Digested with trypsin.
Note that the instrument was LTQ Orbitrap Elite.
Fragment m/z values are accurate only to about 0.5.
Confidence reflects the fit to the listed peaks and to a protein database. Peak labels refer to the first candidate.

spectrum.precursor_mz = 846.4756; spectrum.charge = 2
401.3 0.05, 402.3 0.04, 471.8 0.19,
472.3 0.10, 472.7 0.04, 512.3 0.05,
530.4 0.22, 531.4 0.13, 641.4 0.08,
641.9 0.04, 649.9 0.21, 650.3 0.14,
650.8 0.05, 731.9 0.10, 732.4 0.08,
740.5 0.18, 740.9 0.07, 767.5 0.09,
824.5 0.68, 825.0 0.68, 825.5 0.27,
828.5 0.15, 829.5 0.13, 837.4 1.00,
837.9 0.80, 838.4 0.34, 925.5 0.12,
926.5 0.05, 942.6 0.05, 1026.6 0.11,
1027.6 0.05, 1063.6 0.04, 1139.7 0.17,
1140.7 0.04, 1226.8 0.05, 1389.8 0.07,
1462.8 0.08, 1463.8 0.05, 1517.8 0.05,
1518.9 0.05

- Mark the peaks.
  - 740.5: y13^2+
- 767.5: y6
- 824.5: b8
- 837.4: parent-H2O^2+
- 925.5: y8 or b9
- 1026.6: y9
- 1027.6: y9 M+1
- 1139.7: y10
- 1140.7: y10 M+1
- 1226.8: b12
- 1389.8: b13
- 1462.8: y13-NH3
- 1463.8: y13-NH3 M+1
- 1517.8: b14
- 1518.9: b14 M+1

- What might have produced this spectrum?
    IVPSRITGTSTLYQR (almost certain, 99%)

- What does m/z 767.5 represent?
  That's y6 at m/z 767.5, in other words the last 6 residues (STLYQR), charge 1+.